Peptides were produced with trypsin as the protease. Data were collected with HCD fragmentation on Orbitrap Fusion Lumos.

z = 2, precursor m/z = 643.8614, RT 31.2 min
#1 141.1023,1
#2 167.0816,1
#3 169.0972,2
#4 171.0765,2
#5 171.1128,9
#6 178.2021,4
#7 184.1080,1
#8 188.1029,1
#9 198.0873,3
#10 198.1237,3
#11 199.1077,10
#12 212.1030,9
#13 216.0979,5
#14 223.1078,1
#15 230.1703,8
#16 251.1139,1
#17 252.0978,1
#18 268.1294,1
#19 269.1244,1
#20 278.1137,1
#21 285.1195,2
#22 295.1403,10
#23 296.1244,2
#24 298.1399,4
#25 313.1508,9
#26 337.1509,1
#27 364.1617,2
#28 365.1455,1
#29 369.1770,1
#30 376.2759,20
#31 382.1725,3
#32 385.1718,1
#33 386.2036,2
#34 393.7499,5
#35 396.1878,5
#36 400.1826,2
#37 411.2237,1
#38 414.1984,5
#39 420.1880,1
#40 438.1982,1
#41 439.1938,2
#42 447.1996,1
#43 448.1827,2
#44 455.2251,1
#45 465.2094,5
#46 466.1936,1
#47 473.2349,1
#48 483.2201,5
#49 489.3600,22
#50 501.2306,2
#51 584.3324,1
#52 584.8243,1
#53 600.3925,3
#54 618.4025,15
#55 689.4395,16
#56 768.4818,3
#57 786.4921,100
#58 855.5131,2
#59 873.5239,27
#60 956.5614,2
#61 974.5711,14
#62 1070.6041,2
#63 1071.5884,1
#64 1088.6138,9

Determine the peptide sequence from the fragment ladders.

The precursor is at m/z 643.8614, its charge is 2+, and its neutral mass is 1285.708 Da.

The y series goes from the C-terminus, and its starting value is water plus a proton (19.018):
y1 376.2759: +357.2581 = K(+229.16)
y2 489.3600: +113.0841 = L/I
y3 618.4025: +129.0425 = E
y4 689.4395: +71.0370 = A
y5 786.4921: +97.0526 = P
y6 873.5239: +87.0318 = S
y7 974.5711: +101.0472 = T
y8 1088.6138: +114.0427 = N
The last y ion falls 198.10 short of MH+, which corresponds to maybe P + T; order not shown

b series, reading in from the N-terminus, initial value a proton (1.007):
b2 199.1077: +198.1004 = maybe P + T; order not shown
b3 313.1508: +114.0431 = N
b4 414.1984: +101.0476 = T
b5 501.2306: +87.0322 = S

The steps fix <gap 198.1004>NTSPAELK[+229.1629], where a mass stands for residues that they leave open. I and L are not distinguished.

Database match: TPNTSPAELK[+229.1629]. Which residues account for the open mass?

The gap of 198.1004 is TP, calculated 198.100.
Peptide mass: 1285.708 Da (calculated).

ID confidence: firm
Ion assignments: 376.2759 = y1, 489.3600 = y2, 618.4025 = y3, 689.4395 = y4, 786.4921 = y5, 393.7499 = y5²⁺, 873.5239 = y6, 974.5711 = y7, 1088.6138 = y8, 199.1077 = b2, 313.1508 = b3, 414.1984 = b4, 501.2306 = b5, 600.3925 = y3-H2O, 768.4818 = y5-H2O, 855.5131 = y6-H2O, 956.5614 = y7-H2O, 1070.6041 = y8-H2O, 1071.5884 = y8-NH3, 584.3324 = y9-H2O²⁺, 584.8243 = y9-NH3²⁺, 295.1403 = b3-H2O, 296.1244 = b3-NH3, 396.1878 = b4-H2O, 483.2201 = b5-H2O, 171.1128 = a2, 386.2036 = a4, 473.2349 = a5, 141.1023 = int. PA-CO, 169.0972 = int. PA, 184.1080 = int. PN-CO, 188.1029 = int. NT-CO, 198.0873 = int. NT-H2O, 212.1030 = int. PN, 216.0979 = int. NT, 298.1399 = int. PAE, 385.1718 = int. SPAE, 400.1826 = int. PNTS, 411.2237 = int. PAEL, 230.1703 = tag ion